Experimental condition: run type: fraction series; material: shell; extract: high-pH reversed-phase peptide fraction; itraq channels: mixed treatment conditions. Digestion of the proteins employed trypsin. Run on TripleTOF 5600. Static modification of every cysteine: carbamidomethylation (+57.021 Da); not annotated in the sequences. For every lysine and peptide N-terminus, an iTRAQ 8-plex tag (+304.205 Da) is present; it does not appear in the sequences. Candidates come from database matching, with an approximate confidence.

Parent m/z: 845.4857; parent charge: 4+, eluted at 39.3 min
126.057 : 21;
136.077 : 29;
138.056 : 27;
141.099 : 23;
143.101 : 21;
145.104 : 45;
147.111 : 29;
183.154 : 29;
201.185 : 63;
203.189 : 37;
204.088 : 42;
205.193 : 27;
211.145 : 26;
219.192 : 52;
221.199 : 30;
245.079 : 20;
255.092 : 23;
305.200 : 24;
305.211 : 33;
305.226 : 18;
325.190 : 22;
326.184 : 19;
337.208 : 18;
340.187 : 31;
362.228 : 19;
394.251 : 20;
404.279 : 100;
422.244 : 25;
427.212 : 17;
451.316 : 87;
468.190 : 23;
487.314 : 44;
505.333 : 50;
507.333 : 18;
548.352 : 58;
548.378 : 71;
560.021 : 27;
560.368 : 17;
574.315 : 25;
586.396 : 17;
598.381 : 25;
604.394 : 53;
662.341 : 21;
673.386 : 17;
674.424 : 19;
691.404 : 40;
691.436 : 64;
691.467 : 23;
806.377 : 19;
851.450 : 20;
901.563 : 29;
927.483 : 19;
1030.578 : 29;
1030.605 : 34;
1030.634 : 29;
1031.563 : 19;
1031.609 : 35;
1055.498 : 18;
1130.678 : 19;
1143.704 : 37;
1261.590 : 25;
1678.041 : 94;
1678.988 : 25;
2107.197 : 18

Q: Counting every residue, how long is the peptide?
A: Residue count: 22.

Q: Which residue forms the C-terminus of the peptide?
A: Residue: lysine (K).

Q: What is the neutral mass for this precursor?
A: 3377.914 Da. Working: subtract the proton mass 1.00728 from the m/z, then multiply by 4.

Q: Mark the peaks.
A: y1 +K 451.316 | y2 +P 548.378 | y9 1678.041 | y9(3+) 560.021 | y13 2107.197 | b1 +V 404.279 | b2 +T 505.333 | b3 +V 604.394 | b4 +S 691.436 | b6 +PL 901.563 | b7 +E 1030.605 | b8 +L 1143.704 | b2-H2O 487.314 | int PLE 340.187 | Imm-Y 136.077 | tag ion 305.211 | b7 M+1 1031.609

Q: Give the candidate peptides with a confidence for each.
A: VTVSPLELEDANEPPLNIYKPK, 99%

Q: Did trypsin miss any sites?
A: No.

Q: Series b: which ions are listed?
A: b1, b2, b3, b4, b6, b7 and b8.